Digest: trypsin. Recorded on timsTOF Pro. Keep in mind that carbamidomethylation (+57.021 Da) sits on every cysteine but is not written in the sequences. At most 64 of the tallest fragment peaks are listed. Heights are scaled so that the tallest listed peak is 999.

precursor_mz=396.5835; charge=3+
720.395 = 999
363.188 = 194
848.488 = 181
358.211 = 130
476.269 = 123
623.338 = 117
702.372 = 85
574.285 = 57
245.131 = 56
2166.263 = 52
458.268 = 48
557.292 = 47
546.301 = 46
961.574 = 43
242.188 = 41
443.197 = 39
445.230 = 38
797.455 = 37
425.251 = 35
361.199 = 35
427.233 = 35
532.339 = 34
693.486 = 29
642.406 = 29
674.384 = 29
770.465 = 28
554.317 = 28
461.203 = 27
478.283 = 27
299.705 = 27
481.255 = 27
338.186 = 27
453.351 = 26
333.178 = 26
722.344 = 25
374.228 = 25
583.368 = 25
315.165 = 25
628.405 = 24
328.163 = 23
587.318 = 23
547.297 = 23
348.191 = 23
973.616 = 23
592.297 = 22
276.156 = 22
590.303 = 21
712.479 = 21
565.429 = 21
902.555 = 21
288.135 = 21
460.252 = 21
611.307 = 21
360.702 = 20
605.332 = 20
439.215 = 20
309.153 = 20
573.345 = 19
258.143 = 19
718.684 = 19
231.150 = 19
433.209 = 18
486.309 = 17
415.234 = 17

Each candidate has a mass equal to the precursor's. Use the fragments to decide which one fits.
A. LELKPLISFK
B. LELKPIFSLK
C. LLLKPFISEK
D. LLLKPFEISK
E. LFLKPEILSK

The answer is LLLKPFISEK, option C.

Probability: 0.99
Annotated peaks: int(LK) at 242.188 | int(PF) at 245.131 | y2-H2O at 258.143 | y2 at 276.156 | int(FIS) at 348.191 | int(PFI) at 358.211 | y6^2 at 360.702 | y3 at 363.188 | y4-H2O at 458.268 | y4 at 476.269 | int(LKPF) at 486.309 | int(PFISE) at 574.285 | y5-H2O at 605.332 | y5 at 623.338 | b6 at 712.479 | y6 at 720.395 | y7 at 848.488 | y8 at 961.574